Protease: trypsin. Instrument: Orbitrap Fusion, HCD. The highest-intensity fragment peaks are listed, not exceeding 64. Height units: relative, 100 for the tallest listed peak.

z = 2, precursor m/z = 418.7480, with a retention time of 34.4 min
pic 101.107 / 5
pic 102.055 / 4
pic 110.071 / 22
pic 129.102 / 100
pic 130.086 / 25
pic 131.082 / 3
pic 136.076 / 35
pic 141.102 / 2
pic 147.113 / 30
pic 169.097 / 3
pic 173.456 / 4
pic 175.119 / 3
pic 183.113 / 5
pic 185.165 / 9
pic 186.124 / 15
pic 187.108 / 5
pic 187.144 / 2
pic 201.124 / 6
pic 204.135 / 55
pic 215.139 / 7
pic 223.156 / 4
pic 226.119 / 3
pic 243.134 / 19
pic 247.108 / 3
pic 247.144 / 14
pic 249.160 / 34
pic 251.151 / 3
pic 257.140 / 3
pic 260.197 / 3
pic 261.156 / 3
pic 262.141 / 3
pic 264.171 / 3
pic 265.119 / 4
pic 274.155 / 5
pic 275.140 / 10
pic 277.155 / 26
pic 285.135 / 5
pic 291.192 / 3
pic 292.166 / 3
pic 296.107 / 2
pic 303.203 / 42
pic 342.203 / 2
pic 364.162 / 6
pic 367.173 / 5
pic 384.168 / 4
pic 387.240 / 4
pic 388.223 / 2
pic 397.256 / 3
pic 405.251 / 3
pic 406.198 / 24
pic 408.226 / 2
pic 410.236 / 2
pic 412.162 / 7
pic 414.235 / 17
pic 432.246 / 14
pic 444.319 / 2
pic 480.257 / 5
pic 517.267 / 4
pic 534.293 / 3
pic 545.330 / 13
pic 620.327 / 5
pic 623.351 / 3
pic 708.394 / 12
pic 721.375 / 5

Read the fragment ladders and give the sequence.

With a charge of 2+, the precursor at m/z 418.7480 amounts to 835.481 Da as a neutral molecule.

y-ion ladder, read starting at the C-terminus, from H2O plus a proton (19.018):
y1 147.113: +128.095 = K
y2 204.135: +57.022 = G
y3 303.203: +99.068 = V
y4 432.246: +129.043 = E
y5 545.330: +113.084 = L/I
y6 708.394: +163.064 = Y
The gap from the last y ion to the whole peptide (MH+) is 128.09, which corresponds to K

Reading from the N-terminal end, the b series starts at a proton (1.007):
b2 292.166: +291.159 = maybe K + Y; order not shown
b3 405.251: +113.085 = L/I
b4 534.293: +129.042 = E
What remains between the final b ion and the whole peptide (MH+, less water)? 284.19 = maybe K + R; order not shown

The assignment is KYIEVGK, and calculation gives its mass as 835.480 Da. The steps do not tell L from I, so the letters chosen there are not shown by the ladders.

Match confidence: secure
Peak assignments:
147.113 → y1
204.135 → y2
303.203 → y3
432.246 → y4
545.330 → y5
708.394 → y6
292.166 → b2
405.251 → b3
534.293 → b4
129.102 → y1-H2O
130.086 → y1-NH3
186.124 → y2-H2O
187.108 → y2-NH3
414.235 → y4-H2O
274.155 → b2-H2O
275.140 → b2-NH3
387.240 → b3-H2O
388.223 → b3-NH3
517.267 → b4-NH3
101.107 → a1
264.171 → a2
410.236 → prec-NH3 2+
215.139 → int. IE-CO
243.134 → int. IE
249.160 → int. YI-CO
277.155 → int. YI
342.203 → int. IEV
406.198 → int. YIE
102.055 → imm E
136.076 → imm Y